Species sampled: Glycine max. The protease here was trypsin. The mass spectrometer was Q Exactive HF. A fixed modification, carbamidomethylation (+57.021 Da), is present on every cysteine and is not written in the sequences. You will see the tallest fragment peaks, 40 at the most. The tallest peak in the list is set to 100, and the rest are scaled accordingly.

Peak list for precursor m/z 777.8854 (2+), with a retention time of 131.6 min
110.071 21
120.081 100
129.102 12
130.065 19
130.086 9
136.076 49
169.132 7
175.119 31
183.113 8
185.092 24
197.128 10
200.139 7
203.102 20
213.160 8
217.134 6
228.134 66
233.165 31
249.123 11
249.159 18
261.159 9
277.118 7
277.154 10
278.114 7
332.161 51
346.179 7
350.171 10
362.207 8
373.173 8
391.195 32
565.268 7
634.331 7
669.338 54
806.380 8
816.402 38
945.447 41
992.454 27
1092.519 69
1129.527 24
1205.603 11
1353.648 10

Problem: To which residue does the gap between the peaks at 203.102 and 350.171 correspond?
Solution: The gap amounts to 147.069; the matching residue is phenylalanine (F) at residue mass 147.068.

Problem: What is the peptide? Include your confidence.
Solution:
1. TTFLFEFPFYSR - secure

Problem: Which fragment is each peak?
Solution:
120.081	F immonium
136.076	Y immonium
175.119	y1
185.092	b2-H2O
203.102	b2
233.165	internal FL-CO
249.123	internal TF
261.159	internal FL
277.118	internal FE
332.161	b3-H2O
350.171	b3
362.207	internal TFL
669.338	y5
816.402	y6
945.447	y7
1092.519	y8
1205.603	y9

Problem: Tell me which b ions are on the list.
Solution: b2 and b3.